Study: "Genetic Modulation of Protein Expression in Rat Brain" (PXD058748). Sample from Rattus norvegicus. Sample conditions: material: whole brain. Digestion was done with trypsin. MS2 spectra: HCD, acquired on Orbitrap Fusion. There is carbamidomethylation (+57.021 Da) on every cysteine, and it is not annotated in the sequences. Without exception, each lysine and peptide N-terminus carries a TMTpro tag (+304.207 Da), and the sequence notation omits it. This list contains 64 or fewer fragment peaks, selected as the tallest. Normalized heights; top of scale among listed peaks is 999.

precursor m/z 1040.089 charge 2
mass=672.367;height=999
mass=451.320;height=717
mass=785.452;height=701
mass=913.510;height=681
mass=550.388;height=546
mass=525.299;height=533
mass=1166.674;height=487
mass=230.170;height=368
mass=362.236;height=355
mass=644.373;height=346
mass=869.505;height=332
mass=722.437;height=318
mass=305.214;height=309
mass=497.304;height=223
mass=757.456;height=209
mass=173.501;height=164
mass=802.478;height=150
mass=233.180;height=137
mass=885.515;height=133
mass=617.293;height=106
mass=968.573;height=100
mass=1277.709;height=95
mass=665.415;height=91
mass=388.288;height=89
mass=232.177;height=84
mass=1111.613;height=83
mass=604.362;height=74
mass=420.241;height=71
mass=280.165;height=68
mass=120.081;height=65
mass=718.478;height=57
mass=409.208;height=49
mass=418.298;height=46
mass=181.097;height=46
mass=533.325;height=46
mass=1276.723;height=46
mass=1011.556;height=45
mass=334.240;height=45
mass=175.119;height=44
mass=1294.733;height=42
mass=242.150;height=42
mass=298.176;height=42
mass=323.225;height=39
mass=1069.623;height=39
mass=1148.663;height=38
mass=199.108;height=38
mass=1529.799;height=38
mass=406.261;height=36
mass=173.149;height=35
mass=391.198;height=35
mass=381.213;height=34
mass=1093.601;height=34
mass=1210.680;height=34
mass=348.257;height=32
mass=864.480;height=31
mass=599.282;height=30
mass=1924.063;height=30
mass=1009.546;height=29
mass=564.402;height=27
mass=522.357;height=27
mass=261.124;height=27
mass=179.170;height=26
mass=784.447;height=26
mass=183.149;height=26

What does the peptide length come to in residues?
A total of 13 residues.

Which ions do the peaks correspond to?
mz,ion
120.081,F immonium
181.097,int(PT-H2O)
199.108,int(PT)
242.150,int(IQ)
280.165,int(PTV-H2O)
298.176,int(PTV)
305.214,cleaved tag
334.240,a1
362.236,b1
451.320,y1
497.304,a2
525.299,b2
550.388,y2
617.293,int(PTVFGD)
644.373,a3
665.415,y3
672.367,b3
722.437,y4
757.456,a4
785.452,b4
869.505,y5
885.515,a5
913.510,b5
968.573,y6
1069.623,y7
1093.601,b7-H2O
1111.613,b7
1148.663,y8-H2O
1166.674,y8
1210.680,b8
1276.723,y9-H2O
1277.709,y9-NH3
1294.733,y9
1529.799,b11

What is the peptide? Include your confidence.
#1 GYFIQPTVFGDVK (very strong)

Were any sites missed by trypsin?
Missed cleavages: none.